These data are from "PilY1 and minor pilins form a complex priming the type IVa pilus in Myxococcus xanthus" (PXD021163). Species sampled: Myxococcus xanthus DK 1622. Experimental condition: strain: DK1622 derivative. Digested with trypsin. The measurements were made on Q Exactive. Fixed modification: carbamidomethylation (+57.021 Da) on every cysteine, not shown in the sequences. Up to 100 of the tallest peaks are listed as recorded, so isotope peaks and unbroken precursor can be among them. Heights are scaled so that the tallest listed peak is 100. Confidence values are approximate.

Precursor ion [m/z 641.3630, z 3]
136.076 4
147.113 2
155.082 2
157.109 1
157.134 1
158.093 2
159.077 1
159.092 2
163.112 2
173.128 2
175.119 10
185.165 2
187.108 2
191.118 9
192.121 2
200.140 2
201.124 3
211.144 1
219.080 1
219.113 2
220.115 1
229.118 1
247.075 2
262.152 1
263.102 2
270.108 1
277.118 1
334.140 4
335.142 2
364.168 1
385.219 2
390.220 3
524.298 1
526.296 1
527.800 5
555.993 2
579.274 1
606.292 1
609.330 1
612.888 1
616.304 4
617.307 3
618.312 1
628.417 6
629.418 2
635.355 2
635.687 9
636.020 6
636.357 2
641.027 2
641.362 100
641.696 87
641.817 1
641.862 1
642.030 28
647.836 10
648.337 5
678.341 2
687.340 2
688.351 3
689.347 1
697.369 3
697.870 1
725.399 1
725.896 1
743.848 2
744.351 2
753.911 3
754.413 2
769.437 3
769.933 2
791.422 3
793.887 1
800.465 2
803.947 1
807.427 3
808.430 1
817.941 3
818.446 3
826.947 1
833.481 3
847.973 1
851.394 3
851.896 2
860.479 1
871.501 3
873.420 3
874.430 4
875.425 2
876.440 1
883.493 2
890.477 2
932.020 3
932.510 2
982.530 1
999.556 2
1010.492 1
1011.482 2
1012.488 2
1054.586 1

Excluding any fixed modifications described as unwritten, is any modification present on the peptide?
No, none.

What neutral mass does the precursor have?
1921.067 Da; that is (m/z − 1.00728) times 3.

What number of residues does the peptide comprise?
Residue count: 16.

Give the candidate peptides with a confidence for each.
RLDRPWVQAGDVLQLR (confidence 0.99)

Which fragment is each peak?
| m/z | ion |
|---|---|
| 157.109 | y1-H2O |
| 158.093 | y1-NH3 |
| 159.092 | immonium W |
| 175.119 | y1 |
| 385.219 | b3 |
| 524.298 | b4-NH3 |
| 526.296 | b8 2+ |
| 628.417 | y5 |
| 629.418 | y5 isotope |
| 635.355 | precursor-H2O 3+ |
| 635.687 | precursor-NH3 3+ |
| 636.020 | precursor-NH3 3+ isotope |
| 636.357 | precursor-NH3 3+ 2nd isotope |
| 641.362 | precursor 3+ |
| 641.696 | precursor 3+ isotope |
| 642.030 | precursor 3+ 2nd isotope |
| 647.836 | b11 2+ |
| 648.337 | b11 2+ isotope |
| 697.369 | b12 2+ |
| 697.870 | b12 2+ isotope |
| 753.911 | b13 2+ |
| 754.413 | b13 2+ isotope |
| 769.437 | y13 2+ |
| 769.933 | y13 2+ isotope |
| 800.465 | y7 |
| 807.427 | b6-NH3 |
| 808.430 | b6-NH3 isotope |
| 817.941 | b14 2+ |
| 818.446 | b14 2+ isotope |
| 826.947 | y14 2+ |
| 871.501 | y8 |
| 883.493 | y15 2+ |
| 982.530 | y9-NH3 |
| 999.556 | y9 |
Looks chimeric with: AFDVFEAQHWAPQSER/3 at m/z 639.97, with b2 219.113, b3 334.140, y5 616.304, y6 687.340, y7 873.420